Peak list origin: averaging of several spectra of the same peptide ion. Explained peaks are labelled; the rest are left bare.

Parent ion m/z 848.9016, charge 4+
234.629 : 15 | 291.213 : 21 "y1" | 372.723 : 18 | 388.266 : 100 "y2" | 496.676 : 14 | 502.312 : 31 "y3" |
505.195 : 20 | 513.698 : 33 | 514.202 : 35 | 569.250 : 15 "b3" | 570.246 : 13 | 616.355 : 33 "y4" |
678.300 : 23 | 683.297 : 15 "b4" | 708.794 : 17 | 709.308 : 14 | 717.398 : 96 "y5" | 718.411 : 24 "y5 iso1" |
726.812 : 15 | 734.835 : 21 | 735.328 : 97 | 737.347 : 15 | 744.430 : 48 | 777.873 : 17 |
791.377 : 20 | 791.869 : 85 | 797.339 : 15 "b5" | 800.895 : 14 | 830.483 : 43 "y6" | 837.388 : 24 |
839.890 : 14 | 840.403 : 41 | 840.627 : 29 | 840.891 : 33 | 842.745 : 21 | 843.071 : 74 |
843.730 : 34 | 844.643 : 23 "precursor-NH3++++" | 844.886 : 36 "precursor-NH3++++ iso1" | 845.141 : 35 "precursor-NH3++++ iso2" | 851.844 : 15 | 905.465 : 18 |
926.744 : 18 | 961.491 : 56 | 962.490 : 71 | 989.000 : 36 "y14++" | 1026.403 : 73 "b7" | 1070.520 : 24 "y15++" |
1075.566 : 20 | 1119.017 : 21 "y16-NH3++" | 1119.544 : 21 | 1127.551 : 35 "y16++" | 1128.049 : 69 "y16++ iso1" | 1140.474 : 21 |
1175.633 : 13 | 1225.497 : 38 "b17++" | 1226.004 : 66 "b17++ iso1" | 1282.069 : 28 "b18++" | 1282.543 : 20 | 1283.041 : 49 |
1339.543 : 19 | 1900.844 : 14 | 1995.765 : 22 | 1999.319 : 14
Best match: (+144.10)-NM(+15.99)YNNNDINYC(+57.02)ENK(+144.10)NEDIITNNPK(+144.10)
Confidence: confident
Competing matches: n/a
Modified residues: an iTRAQ 4-plex tag on the N-terminus, oxidation on M2, carbamidomethylation on C11, an iTRAQ 4-plex tag on K14 and an iTRAQ 4-plex tag on K24
Chemical formula: C133[13C]9H222N39[15N]3O50S2
Theoretical neutral mass: 3391.5774 Da
Explained intensity: 42%
Bond coverage: 14 of 23
Residues whose order the peaks leave open: N1-Y3, N6-D7, C11-D17

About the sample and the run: Sample organism: Plasmodium falciparum. Dissociation method: HCD.